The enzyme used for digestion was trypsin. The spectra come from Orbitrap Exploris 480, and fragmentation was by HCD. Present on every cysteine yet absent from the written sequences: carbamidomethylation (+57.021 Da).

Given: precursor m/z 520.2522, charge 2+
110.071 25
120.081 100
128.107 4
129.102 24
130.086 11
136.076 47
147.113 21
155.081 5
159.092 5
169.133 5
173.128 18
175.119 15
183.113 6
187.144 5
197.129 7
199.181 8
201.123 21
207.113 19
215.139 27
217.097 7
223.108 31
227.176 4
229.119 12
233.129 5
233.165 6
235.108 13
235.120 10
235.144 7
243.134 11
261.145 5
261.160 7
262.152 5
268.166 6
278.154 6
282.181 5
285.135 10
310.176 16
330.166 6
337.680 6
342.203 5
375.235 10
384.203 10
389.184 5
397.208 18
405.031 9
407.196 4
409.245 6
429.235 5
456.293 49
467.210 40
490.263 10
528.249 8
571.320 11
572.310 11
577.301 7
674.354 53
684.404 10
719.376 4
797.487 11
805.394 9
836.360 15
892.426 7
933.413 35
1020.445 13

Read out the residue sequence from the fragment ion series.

Charge 2+ and m/z 520.2522 put the neutral mass of the precursor at 1038.490 Da.

y fragments, read from the C-terminus, starting with one water and one proton (19.018):
y1 147.113: +128.095 = K
y2 278.154: +131.041 = M
y3 407.196: +129.042 = E
y5 577.301: +170.105 = possibly A + V, or G + L/I
y6 674.354: +97.053 = P
y7 805.394: +131.040 = M
y8 892.426: +87.032 = S
How far from the last y ion to MH+? 147.07 = F

Combined: FSMP[gap 170.105]EMK. These steps give only the mass of each gap.

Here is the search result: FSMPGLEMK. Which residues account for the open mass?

170.105 = GL (calculated 170.106)
Whole peptide: calculated 1038.488 Da, measured 1038.490.

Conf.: confident, 99%
Identified fragments: 120.08 F immonium, 129.10 y1-H2O, 130.09 y1-NH3, 147.11 y1, 207.11 a2, 217.10 b2-H2O, 235.11 b2, 268.17 internal PGL, 278.15 y2, 337.68 y6(2+), 389.18 y3-H2O, 397.21 internal PGLE, 407.20 y3, 528.25 internal PGLEM, 577.30 y5, 674.35 y6, 805.39 y7, 892.43 y8